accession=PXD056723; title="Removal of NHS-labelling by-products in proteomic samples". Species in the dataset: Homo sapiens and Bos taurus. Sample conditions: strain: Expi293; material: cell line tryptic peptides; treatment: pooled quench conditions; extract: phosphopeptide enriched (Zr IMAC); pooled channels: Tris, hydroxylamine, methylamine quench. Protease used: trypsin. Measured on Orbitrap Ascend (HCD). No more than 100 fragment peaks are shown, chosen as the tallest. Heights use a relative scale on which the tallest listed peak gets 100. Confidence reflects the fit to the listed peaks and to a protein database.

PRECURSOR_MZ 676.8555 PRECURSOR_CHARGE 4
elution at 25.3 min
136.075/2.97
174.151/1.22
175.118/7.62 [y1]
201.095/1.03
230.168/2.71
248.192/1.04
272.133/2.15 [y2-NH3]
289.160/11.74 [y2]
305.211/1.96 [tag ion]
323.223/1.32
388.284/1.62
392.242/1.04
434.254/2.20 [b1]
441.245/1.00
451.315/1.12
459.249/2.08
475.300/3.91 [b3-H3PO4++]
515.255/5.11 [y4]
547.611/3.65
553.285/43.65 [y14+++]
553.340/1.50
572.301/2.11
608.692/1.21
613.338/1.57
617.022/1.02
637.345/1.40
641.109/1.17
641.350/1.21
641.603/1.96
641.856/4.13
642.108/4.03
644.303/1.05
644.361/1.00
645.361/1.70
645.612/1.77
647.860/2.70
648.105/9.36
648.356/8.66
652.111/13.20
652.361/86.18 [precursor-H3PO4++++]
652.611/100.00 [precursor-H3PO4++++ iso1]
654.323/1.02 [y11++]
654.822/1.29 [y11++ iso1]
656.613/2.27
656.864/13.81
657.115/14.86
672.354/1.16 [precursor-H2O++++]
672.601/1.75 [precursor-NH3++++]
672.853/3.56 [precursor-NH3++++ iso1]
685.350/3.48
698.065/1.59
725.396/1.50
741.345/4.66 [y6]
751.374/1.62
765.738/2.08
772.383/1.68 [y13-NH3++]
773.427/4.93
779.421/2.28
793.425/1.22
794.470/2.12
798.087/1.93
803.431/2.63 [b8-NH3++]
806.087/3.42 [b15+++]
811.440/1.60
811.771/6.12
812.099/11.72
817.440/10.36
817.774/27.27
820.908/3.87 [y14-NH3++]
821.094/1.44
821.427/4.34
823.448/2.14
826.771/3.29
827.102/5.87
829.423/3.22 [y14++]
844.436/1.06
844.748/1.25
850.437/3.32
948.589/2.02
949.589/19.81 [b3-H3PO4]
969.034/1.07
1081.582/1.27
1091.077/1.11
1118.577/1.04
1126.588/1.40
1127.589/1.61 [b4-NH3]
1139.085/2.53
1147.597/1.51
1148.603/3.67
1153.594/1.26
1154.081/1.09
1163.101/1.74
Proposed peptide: [TMTpro]-EK[TMTpro]T[Phospho]PPRPQGQRPEPENR
P(correct): 99%
Other contenders: n/a
Modifications: a TMTpro tag on the N-terminus, a TMTpro tag on K2 and phosphorylation on T3
Formula: C100[13C]14H189N32[15N]4O37P
Monoisotopic mass: 2703.4103 Da
Mass error: -6.4 ppm
Intensity explained: 57%
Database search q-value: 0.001
Measured neutral mass: 2703.393 Da
Stretches of unproven order: K2-T3, P4-R6, P7-R11, P12-E13, P14-E15